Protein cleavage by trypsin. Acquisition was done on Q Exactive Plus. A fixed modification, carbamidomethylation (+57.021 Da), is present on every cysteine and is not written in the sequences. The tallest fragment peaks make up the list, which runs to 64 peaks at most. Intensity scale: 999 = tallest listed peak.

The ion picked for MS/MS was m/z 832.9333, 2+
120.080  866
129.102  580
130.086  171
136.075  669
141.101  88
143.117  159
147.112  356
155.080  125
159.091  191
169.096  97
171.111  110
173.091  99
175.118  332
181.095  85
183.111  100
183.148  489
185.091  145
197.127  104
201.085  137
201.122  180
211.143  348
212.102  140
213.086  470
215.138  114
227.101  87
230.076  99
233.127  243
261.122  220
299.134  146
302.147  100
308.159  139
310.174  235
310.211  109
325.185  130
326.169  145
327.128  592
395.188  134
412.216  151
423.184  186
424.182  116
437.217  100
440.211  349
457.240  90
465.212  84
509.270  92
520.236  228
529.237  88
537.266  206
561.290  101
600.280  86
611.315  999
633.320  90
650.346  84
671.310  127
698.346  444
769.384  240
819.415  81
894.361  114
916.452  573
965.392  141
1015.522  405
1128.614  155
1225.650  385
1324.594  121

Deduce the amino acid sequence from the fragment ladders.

The precursor m/z of 832.9333 at charge 2+ translates to a neutral mass of 1663.852 Da.

y-ion ladder, read starting at the C-terminus, from H2O plus a proton (19.018):
y1 147.112: +128.094 = K
y2 310.174: +163.062 = Y
y3 457.240: +147.066 = F
y5 611.315: +154.075 = a gap consistent with G + P
y6 698.346: +87.031 = S
y7 769.384: +71.038 = A
y8 916.452: +147.068 = F
y9 1015.522: +99.070 = V
y11 1225.650: +210.128 = a gap consistent with L/I + P
From: last y ion; to: whole peptide (MH+); difference: 439.21 = an open gap

b ladder from the N-terminus, baseline proton = 1.007:
b2 211.143: +210.136 = a gap consistent with L/I + P
b3 326.169: +115.026 = D
b4 440.211: +114.042 = N
b5 537.266: +97.055 = P
b6 650.346: +113.080 = L/I

From these steps alone: (210.136 Da)DNPLVFAS(154.075 Da)FYK. L is written for L/I.

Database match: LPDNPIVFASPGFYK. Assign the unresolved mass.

LP accounts for the 210.136 gap (calc. 210.137).
PG accounts for the 154.075 gap (calc. 154.074).
Total: 1663.861 Da calculated, 1663.852 Da from the precursor.

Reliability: 90%
Labelled peaks: y(1) +K at 147.112 | y(2) +Y at 310.174 | y(3) +F at 457.240 | y(5) +PG at 611.315 | y(6) +S at 698.346 | y(7) +A at 769.384 | y(8) +F at 916.452 | y(9) +V at 1015.522 | y(11) +PI at 1225.650 | b(2) +LP at 211.143 | b(3) +D at 326.169 | b(4) +N at 440.211 | b(5) +P at 537.266 | b(6) +I at 650.346 | y(1)-H2O at 129.102 | y(1)-NH3 at 130.086 | b(3)-H2O at 308.159 | b(4)-NH3 at 423.184 | b(5)-NH3 at 520.236 | b(6)-NH3 at 633.320 | a(2) at 183.148 | a(4) at 412.216 | a(5) at 509.270 | PG internal at 155.080 | SP internal at 185.091 | NP internal at 212.102 | PD internal at 213.086 | DN internal at 230.076 | PGF internal at 302.147 | PIV internal at 310.211 | NPI internal at 325.185 | PDN internal at 327.128 | PDNP internal at 424.182 | PGFY internal at 465.212 | immonium F at 120.080 | immonium Y at 136.075